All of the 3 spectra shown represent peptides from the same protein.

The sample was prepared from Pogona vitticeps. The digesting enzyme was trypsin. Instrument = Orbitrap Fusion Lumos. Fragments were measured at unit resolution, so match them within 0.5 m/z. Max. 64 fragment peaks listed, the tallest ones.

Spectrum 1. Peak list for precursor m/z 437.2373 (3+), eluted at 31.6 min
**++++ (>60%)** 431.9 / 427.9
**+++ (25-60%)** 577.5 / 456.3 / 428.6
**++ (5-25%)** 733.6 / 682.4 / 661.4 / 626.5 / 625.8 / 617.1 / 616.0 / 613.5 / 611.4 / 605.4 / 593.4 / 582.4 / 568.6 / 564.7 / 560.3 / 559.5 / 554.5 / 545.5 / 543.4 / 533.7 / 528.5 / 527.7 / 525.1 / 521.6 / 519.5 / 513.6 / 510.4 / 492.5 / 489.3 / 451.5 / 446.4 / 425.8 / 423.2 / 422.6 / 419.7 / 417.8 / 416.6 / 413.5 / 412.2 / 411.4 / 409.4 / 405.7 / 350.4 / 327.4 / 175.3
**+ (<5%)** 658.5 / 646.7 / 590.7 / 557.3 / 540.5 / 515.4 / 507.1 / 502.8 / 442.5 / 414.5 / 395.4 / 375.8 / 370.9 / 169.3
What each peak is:
- 175.3: y(1)
- 409.4: y(3)
- 510.4: y(4)
- 611.4: y(5)
- 427.9: y(7) 2+
- 527.7: y(9) 2+
- 577.5: y(10) 2+
- 327.4: b(3)
- 456.3: b(4)
- 543.4: b(5)
- 451.5: b(8) 2+
- 525.1: b(9) 2+
- 350.4: b(6) 2+ or b(9) 3+
- 568.6: b(10) 2+ or y(10)-H2O 2+
Top hit: RVAESRTTFSR (almost certain, 99%)

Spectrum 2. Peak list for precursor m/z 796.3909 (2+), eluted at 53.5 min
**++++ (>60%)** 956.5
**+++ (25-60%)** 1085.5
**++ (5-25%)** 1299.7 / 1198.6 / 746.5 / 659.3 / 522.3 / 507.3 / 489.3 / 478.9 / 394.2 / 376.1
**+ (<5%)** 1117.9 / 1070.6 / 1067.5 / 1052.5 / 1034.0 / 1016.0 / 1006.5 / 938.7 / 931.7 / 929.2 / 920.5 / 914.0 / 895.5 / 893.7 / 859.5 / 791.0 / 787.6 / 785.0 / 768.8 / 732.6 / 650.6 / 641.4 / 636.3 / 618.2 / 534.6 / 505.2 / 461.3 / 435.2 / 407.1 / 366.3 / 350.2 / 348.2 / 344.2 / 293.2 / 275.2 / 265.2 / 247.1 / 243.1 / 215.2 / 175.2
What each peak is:
- 175.2: y(1)
- 522.3: y(4)
- 659.3: y(5)
- 746.5: y(6)
- 859.5: y(7)
- 956.5: y(8)
- 478.9: y(8) 2+
- 1085.5: y(9)
- 1198.6: y(10)
- 1299.7: y(11)
- 650.6: y(11) 2+
- 293.2: b(2)
- 394.2: b(3)
- 507.3: b(4)
- 636.3: b(5)
- 1070.6: b(9)
- 1067.5: y(9)-H2O
- 275.2: b(2)-H2O
- 376.1: b(3)-H2O
- 489.3: b(4)-H2O
- 618.2: b(5)-H2O
- 1052.5: b(9)-H2O
- 265.2: a(2)
- 366.3: a(3)
- 787.6: prec-H2O 2+
Top hit: [Acetyl]-SYTLEPLSHPSYR (almost certain, 99%)

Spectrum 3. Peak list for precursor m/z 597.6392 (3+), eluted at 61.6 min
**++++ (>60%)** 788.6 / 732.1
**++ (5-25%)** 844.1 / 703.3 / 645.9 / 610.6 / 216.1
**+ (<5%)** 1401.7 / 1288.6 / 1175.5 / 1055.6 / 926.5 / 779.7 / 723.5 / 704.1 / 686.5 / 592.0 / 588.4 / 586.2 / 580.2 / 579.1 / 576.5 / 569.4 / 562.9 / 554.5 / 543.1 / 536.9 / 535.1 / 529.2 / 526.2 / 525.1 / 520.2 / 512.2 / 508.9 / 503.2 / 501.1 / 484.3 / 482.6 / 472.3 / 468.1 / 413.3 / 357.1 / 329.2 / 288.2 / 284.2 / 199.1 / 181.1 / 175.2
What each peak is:
- 288.2: y(2)
- 472.3: y(7) 2+
- 536.9: y(8) 2+
- 610.6: y(9) 2+
- 645.9: y(10) 2+
- 703.3: y(11) 2+
- 732.1: y(12) 2+
- 788.6: y(13) 2+
- 216.1: b(2)
- 329.2: b(3)
- 592.0: prec-H2O 3+
Top hit: SQLGDAFEQELRELR (almost certain, 99%)

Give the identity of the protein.
Neurofilament medium polypeptide (NEFM, A0A6J0SBA8).

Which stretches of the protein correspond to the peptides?
SYTLEPLSHPSYR (2-14), RVAESRTTFSR (15-25), SQLGDAFEQELRELR (139-153).

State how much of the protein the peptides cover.
Sequence coverage: 39/938 residues, 4%.